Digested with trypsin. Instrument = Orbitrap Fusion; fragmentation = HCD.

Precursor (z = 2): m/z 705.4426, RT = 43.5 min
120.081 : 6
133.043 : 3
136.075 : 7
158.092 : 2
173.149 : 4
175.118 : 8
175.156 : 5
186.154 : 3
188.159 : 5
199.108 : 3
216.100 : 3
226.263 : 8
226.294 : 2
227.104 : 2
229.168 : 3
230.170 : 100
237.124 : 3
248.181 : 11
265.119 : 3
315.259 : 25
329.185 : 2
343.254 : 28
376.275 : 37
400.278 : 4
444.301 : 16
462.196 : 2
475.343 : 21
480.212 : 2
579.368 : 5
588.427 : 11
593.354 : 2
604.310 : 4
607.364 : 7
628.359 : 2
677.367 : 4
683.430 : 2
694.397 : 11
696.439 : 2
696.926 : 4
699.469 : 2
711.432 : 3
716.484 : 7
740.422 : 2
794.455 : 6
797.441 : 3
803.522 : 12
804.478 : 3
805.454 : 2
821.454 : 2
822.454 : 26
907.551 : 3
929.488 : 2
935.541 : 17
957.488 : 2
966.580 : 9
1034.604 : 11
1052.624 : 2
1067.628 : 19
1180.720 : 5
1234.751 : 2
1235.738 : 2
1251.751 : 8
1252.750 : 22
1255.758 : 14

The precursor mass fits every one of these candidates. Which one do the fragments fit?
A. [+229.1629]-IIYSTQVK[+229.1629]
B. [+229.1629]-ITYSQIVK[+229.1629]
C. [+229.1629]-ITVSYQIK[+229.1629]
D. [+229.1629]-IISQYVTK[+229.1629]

The peptide is [+229.1629]-ITYSQIVK[+229.1629] (B). Matched b and y ions stand at 6 for A, 14 for B, 6 for C and 4 for D.

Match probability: 99%
Peak labels:
m/z 136.075: immonium Y
m/z 216.100: int SQ
m/z 230.170: whole tag
m/z 237.124: int TY-CO
m/z 265.119: int TY
m/z 315.259: a1
m/z 343.254: b1
m/z 376.275: y1
m/z 444.301: b2
m/z 475.343: y2
m/z 480.212: int TYSQ
m/z 579.368: a3
m/z 588.427: y3
m/z 607.364: b3
m/z 694.397: b4
m/z 696.439: p-H2O^2+
m/z 696.926: p-NH3^2+
m/z 716.484: y4
m/z 794.455: a5
m/z 803.522: y5
m/z 822.454: b5
m/z 935.541: b6
m/z 966.580: y6
m/z 1034.604: b7
m/z 1067.628: y7